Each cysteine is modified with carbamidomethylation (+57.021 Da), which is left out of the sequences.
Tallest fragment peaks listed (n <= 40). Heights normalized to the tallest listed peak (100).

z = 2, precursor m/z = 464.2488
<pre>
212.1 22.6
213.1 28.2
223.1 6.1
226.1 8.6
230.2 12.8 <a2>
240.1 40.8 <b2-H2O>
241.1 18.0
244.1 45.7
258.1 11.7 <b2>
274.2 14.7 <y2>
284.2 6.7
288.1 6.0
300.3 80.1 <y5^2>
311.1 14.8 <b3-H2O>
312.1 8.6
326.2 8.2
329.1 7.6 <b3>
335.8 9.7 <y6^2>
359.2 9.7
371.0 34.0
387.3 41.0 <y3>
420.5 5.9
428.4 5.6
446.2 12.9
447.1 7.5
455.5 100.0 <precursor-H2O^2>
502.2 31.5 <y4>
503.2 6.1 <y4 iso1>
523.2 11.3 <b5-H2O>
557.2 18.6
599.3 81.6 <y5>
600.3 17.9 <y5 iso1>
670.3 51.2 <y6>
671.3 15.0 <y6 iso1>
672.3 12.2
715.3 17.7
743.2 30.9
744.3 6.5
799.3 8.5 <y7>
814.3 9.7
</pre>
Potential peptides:
#1 QEAPDIVR	confident
Calculated mass: 926.4821 Da
Precursor mass error: +1.0 ppm
Explained intensity: 63%
Bonds covered: 6 of 7
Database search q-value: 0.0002
Protein: Molybdenum cofactor biosynthesis protein B (moaB, O34457)
Species: Bacillus subtilis
Measured neutral mass: 926.483 Da

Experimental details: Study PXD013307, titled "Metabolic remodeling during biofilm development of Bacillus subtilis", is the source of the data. Species: Bacillus subtilis subsp. subtilis NCIB 3610 = ATCC 6051 = DSM 10. Conditions of this sample: strain: NCIB 3610; material: pellicle biofilm cells; time: 28 h. Enzyme: trypsin. The fragments were produced by HCD. Fragment masses are of low resolution, good to about 0.5 m/z.